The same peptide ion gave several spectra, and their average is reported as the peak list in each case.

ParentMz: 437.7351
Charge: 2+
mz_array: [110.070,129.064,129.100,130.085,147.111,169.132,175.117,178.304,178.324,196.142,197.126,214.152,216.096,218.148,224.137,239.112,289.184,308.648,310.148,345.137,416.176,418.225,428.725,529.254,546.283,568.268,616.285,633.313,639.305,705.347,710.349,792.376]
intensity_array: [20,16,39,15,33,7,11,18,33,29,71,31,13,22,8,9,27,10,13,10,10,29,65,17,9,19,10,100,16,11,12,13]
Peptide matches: {"QISQEAAK": "99%"}
PTMs: none | Formula: C36H63N11O14 | Monoisotopic mass: 873.4556 Da | Share of listed intensity explained: 65% | Bond coverage: 6 of 7 | From protein: Succinylornithine transaminase (astC, P77581) | Location: 353-360 | Taxon: Escherichia coli | Residues the ladder does not order: Q1-I2
Peaks accounted for:
y1-H2O: 129.10
y1-NH3: 130.09
y1: 147.11
a2: 214.15
int SQ: 216.10
y2: 218.15
b2-H2O: 224.14
y3: 289.18
y6-NH3++: 308.65
int SQE: 345.14
int SQEA: 416.18
y4: 418.23
precursor-H2O++: 428.73
y5-NH3: 529.25
y5: 546.28
b5-H2O: 568.27
y6-NH3: 616.29
y6: 633.31
b6-H2O: 639.31

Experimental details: Organism(s): Escherichia coli. Ions fragmented via HCD.